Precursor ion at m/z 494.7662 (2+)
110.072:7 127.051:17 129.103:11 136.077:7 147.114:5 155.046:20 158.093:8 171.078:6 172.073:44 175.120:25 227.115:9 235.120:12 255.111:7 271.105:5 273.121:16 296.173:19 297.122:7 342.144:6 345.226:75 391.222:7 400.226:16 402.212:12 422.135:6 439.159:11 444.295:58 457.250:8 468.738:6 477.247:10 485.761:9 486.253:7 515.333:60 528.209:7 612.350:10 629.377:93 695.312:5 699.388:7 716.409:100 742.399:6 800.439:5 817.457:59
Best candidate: GNTSNAVGLR, probability 99%
PTMs: none
Chemical formula: C39H69N15O15
Monoisotopic mass: 987.5098 Da
Precursor mass error: +8.2 ppm
Explained intensity: 79%
Species: Acididesulfobacillus acetoxydans
Measured neutral mass: 987.518 Da
Residues the ladder does not order: G1-N2, G8-L9
Matched peaks: 155.046 [b2-17], 158.093 [y1-17], 172.073 [b2], 175.120 [y1], 255.111 [b3-18], 273.121 [b3], 342.144 [b4-18], 345.226 [y3], 400.226 [y8-18^2], 444.295 [y4], 457.250 [y9-18^2], 485.761 [precursor-18^2], 486.253 [precursor-17^2], 515.333 [y5], 528.209 [b6-17], 612.350 [y6-17], 629.377 [y6], 699.388 [y7-17], 716.409 [y7], 817.457 [y8]

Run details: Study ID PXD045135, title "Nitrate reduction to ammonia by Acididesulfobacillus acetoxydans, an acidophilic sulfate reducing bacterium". Source species: Acididesulfobacillus acetoxydans. Recorded for this sample: strain: DSM 29876; material: cells; medium: anoxic basal medium with glycerol and yeast extract; time: mid-exponential phase; treatment: sulfate as electron acceptor (20 mM sulfate). Peptides were produced with trypsin as the protease. Tandem mass spectra were obtained on Orbitrap Exploris 480 by means of HCD fragmentation.